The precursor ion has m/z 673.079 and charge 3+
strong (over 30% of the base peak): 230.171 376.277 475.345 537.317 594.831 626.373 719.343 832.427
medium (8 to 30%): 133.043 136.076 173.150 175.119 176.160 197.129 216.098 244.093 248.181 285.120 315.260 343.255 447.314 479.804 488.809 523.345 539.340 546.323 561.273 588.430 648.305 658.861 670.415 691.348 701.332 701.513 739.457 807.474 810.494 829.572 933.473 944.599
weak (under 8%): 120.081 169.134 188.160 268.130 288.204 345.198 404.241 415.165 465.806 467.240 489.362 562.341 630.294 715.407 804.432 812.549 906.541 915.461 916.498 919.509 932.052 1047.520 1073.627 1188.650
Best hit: (+229.16)-IK(+229.16)EEDN(+0.98)QLIVK(+229.16)
Est. probability: 0.98
PTMs: a TMT 6/10/11-plex tag on the N-terminus, a TMT 6/10/11-plex tag on K2, deamidation on N6 and a TMT 6/10/11-plex tag on K11 | Formula: C82[13C]12H160N17[15N]3O27 | Calculated monoisotopic mass: 2016.2075 Da | Intensity explained: 43% | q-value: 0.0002 | Protein match: CD82 antigen (Cd82, P40237) | Protein's organism: Mus musculus | Order not fixed by the main ion series: K2-E4
Fragment assignments: y1 376.277, y2 475.345, y3 588.430, y4 701.513, y5 829.572, y6 944.599, b1 343.255, b4++ 479.804, b5 1073.627, b5++ 537.317, b6 1188.650, b6++ 594.831, b7++ 658.861, b8++ 715.407, y5-NH3 812.549, a1 315.260, tag ion 230.171

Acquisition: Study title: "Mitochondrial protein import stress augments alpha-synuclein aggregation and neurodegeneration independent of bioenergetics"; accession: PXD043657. The origin of the sample is Mus musculus. Recorded for this sample: material: spinal cord, Triton X-100 insoluble fraction; extract: 0.5% Triton X-100 insoluble fraction. Peptides were produced with trypsin as the protease. Data were collected on Orbitrap Fusion Lumos.